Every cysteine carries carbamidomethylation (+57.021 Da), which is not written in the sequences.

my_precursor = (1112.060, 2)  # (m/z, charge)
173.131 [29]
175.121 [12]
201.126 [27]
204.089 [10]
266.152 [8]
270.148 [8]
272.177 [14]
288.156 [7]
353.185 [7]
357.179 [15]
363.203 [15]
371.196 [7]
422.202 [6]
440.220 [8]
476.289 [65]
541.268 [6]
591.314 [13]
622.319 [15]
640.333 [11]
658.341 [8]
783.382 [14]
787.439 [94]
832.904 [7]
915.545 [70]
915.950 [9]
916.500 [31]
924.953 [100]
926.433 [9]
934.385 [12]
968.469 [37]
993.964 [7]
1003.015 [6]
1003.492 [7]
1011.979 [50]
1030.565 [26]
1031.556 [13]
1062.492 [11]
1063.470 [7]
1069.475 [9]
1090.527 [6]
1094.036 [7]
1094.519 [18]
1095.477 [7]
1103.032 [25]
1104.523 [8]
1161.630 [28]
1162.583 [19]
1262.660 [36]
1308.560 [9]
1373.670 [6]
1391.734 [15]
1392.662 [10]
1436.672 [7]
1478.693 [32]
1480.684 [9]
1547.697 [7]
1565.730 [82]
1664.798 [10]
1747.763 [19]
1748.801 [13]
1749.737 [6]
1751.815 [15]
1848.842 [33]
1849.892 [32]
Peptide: SISSPSVSSETMDKPVDLSTR, firm, 99%
Molecular formula: C91H155N25O37S
Calculated monoisotopic mass: 2222.0736 Da
Matched intensity: 63%
Backbone bonds with an ion: 16 of 20
Protein match: E3 SUMO-protein ligase RanBP2 (RANBP2, P49792)
Annotated peaks: 924.95 y17(2+), 787.44 y7, 1565.73 y14, 476.29 y4, 1011.98 y19(2+), 968.47 y18(2+), 1262.66 y11, 1478.69 y13, 173.13 a2, 201.13 b2, 1030.57 y9, 1103.03 parent-H2O(2+), 357.18 b4-H2O, 363.20 y3, 1751.82 y16, 783.38 y14(2+), 591.31 y5, 175.12 y1, 640.33 b7-H2O, 1062.49 b11, 1664.80 y15, 915.95 y17-H2O(2+), 1308.56 b13, 270.15 b3-H2O, 658.34 b7, 288.16 b3, 832.90 y15(2+), 1436.67 b14, 371.20 int. SPSV, 1003.49 y19-NH3(2+), 541.27 b6-H2O, 1373.67 y12-H2O

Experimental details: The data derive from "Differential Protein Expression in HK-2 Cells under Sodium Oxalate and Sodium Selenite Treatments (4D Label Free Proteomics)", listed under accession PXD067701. The sample material stems from Homo sapiens. Conditions of this sample: strain: HK-2; material: cells. Proteins were proteolysed with trypsin. The peptide ions were fragmented by HCD; the mass spectrometer was Q Exactive.